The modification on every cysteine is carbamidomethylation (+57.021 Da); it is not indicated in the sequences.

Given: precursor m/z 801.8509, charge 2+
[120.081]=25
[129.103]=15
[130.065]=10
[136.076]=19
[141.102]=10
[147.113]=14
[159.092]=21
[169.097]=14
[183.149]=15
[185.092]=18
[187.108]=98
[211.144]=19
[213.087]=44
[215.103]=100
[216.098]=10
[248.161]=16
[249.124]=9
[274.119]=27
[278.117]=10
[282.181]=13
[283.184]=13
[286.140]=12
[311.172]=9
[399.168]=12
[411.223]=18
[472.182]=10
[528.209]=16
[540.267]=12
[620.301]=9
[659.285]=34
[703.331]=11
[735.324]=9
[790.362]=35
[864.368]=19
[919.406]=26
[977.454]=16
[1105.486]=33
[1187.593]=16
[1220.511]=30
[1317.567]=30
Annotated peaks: 147.113 y1 +K | 248.161 y2 +T | 411.223 y3 +Y | 540.267 y4 +E | 703.331 y5 +Y | 790.362 y6 +S | 919.406 y7 +E | 1105.486 y8 +W | 1220.511 y9 +D | 1317.567 y10 +P | 659.285 y10^2+ | 215.103 b2 +DV | 286.140 b3 +A | 129.103 y1-H2O | 187.108 a2 | 141.102 internal AP-CO | 169.097 internal AP | 185.092 internal PD-CO | 213.087 internal PD | 399.168 internal PDW | 528.209 internal PDWE | 136.076 immonium Y | 159.092 immonium W
Sequence: DVAPDWESYEYTK
Posterior probability: 99%
Theoretical neutral mass: 1601.6886 Da; Precursor error: -0.8 ppm; Bonds covered: 11 of 12; Peptide ends: one end was not made by the enzyme; Residues whose order the peaks leave open: D1-V2

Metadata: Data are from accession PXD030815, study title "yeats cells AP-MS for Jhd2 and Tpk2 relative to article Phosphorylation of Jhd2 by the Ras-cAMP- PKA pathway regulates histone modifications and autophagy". The biological material was derived from Saccharomyces cerevisiae. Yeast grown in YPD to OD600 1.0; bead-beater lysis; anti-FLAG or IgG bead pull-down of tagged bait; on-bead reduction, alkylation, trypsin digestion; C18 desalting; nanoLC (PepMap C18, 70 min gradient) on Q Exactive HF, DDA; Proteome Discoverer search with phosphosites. The sample: material: affinity-purified protein complexes from cell lysate; medium: YPD rich medium; time: grown to OD600 1.0; extract: anti-FLAG or IgG bead affinity purification, on-bead trypsin digest. Enzymatic digestion was performed using trypsin. Fragment spectra were generated by HCD and measured on Q Exactive HF.